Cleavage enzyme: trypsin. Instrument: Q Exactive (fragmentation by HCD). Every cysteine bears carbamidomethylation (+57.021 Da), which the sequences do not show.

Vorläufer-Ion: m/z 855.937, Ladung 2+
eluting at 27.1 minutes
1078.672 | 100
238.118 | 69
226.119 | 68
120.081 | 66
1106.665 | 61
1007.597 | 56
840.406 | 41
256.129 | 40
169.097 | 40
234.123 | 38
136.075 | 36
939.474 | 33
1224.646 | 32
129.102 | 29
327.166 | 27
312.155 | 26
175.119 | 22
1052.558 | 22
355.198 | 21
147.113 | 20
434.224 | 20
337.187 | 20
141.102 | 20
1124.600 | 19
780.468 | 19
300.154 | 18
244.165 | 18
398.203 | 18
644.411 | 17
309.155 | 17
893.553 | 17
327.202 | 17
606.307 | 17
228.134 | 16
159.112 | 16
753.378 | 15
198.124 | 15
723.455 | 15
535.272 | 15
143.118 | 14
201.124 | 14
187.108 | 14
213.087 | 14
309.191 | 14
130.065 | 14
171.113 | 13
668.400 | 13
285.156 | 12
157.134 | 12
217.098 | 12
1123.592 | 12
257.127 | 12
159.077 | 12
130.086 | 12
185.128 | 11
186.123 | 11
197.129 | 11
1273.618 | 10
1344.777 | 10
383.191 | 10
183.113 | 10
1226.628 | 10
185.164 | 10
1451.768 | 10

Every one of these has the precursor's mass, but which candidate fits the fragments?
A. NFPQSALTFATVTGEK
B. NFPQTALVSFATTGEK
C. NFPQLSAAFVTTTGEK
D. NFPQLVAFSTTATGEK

Select B (NFPQTALVSFATTGEK).

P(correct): 99%
Annotated peaks:
  120.081 imm F
  129.102 y1-H2O
  130.086 y1-NH3
  147.113 y1
  234.123 a2
  309.155 int PQT-H2O
  327.166 int PQT
  398.203 int PQTA
  434.224 y4
  535.272 y5
  606.307 y6
  753.378 y7
  840.406 y8
  939.474 y9
  1052.558 y10
  1123.592 y11
  1224.646 y12